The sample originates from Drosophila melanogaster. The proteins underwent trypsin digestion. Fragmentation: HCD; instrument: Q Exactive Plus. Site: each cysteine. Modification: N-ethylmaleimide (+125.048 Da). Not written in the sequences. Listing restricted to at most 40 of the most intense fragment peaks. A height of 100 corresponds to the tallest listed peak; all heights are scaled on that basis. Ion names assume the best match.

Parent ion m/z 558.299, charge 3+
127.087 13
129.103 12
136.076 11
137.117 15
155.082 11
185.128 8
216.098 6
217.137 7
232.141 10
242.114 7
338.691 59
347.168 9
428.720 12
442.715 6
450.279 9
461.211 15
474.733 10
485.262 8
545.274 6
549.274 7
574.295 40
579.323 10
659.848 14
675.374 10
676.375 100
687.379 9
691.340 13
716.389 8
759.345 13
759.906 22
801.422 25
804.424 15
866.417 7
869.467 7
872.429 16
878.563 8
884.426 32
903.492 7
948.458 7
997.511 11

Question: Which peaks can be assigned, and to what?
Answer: y1 = 185.128, y3 = 450.279, y4 = 579.323, y5 = 676.375, y5++ = 338.691, y11++ = 659.848, y12++ = 716.389, y13++ = 759.906, b2 = 155.082, b3 = 242.114, b6 = 549.274, b9 = 884.426, b9++ = 442.715, b10 = 997.511, b9-H2O = 866.417, a2 = 127.087, imm Y = 136.076

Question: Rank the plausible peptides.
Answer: GPSLGHTAYIPEK[Label:13C(6)15N(2)]ER[Label:13C(6)15N(4)] 0.99

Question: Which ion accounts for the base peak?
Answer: The ion at m/z 676.375 is y5, corresponding to the last 5 residues (PEKER), charge 1+.

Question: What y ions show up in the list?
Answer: y1, y3, y4, y5, y11, y12 and y13.

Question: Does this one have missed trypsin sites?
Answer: None were missed.